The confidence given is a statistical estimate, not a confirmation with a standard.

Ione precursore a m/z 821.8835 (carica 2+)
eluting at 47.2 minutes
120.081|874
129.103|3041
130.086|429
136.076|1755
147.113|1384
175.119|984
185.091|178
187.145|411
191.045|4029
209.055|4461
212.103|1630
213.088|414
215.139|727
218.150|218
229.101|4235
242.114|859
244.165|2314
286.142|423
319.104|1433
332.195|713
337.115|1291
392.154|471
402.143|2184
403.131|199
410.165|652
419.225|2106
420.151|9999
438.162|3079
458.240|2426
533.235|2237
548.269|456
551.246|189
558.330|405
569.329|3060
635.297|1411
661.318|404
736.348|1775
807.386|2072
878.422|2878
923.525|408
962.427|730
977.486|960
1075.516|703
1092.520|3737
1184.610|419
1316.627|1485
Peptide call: EGQTIDVAATSESNAK with a sodium ion in place of a proton (+21.982 Da); the site is not settled
Probability: 0.90
Labelled peaks: y1-H2O at 129.103; y1-NH3 at 130.086; y1 at 147.113; internal TI-CO at 187.145; b2-H2O at 191.045; b2 at 209.055; internal TI at 215.139; y2 at 218.150; internal DVA at 286.142; b3-H2O at 319.104; y3 at 332.195; b3 at 337.115; a4 at 410.165; y4 at 419.225; b4-H2O at 420.151; b4 at 438.162; b5-H2O at 533.235; y5 at 548.269; b5 at 551.246; y6 at 635.297; y7 at 736.348; y8 at 807.386; y9 at 878.422; y10 at 977.486; y11 at 1092.520

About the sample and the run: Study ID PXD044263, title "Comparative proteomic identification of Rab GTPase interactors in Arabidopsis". Source species: Arabidopsis thaliana. Sample details: strain: Col-0; material: roots; treatment: naphthyl acetic acid; dose: 5 µM; time: 3 days after treatment (17 days growth); medium: 0.3x Murashige and Skoog, 1% sucrose, liquid; extract: anti-GFP co-immunoprecipitation of crosslinked microsomes. The protease used was trypsin. Instrument = Q Exactive.